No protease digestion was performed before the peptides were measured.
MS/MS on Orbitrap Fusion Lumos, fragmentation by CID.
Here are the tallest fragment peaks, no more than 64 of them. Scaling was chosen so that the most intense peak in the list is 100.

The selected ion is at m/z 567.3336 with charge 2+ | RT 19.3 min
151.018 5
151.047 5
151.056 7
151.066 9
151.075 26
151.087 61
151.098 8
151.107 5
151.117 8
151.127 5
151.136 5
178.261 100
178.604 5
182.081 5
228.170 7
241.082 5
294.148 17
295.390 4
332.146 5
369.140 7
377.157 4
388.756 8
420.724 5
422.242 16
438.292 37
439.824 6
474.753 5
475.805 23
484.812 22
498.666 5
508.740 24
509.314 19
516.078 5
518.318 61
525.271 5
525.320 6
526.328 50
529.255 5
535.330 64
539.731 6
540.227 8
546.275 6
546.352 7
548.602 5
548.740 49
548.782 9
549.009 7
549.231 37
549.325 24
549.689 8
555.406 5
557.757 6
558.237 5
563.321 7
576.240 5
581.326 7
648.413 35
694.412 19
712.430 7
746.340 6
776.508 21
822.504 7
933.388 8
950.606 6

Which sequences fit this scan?
EEVKLIKKM[Oxidation] [very high]

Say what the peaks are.
535.330 (y4); 438.292 (y7++); 648.413 (y5); 475.805 (b8-H2O++); 484.812 (b8++); 776.508 (y6); 694.412 (b6-H2O); 294.148 (y2); 422.242 (y3); 388.756 (y6++); 581.326 (b5-H2O); 822.504 (b7-H2O); 712.430 (b6); 950.606 (b8-H2O); 241.082 (b2-H2O)

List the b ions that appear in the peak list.
b6 and b8.

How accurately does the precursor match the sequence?
+0.1 ppm, based on a calculated m/z of 567.3336.

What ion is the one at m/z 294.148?
The ion y2 accounts for m/z 294.148: the last 2 residues (KM), charge 1+.